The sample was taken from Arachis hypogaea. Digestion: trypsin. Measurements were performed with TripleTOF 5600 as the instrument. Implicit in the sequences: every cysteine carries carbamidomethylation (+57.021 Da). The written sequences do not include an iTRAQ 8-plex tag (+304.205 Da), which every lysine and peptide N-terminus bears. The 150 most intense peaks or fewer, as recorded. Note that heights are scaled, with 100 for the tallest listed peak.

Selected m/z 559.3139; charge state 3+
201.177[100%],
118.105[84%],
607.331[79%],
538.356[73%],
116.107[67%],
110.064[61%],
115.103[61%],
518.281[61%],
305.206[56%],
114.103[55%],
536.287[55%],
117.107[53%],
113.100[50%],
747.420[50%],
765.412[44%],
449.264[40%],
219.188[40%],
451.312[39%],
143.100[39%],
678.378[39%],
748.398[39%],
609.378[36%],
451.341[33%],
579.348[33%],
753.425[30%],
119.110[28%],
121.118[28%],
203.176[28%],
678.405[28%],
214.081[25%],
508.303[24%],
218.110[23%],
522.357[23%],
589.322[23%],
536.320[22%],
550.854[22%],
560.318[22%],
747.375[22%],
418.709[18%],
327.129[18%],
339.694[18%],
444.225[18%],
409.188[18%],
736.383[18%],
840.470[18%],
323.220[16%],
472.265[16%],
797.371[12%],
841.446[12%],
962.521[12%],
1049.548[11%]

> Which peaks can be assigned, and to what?
y1 at 451.312, y2 at 538.356, y3 at 609.378, y5 at 753.425, y6 at 840.470, b2 at 449.264, b3 at 536.287, b4 at 607.331, b5 at 678.378, b6 at 765.412, y4-H2O at 678.405, b3-H2O at 518.281, b4-H2O at 589.322, a3 at 508.303, reporter at 114.103, reporter at 115.103, reporter at 116.107, reporter at 117.107, reporter at 118.105, reporter at 119.110, reporter at 121.118

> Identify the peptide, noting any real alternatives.
GSSAASASGSASK
Confidence: confident, 99%
Other contenders: n/a

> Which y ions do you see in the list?
y1, y2, y3, y5 and y6.

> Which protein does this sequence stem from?
Protein argonaute (Ahy_B03g068595, A0A445AA76), residues 209 to 221.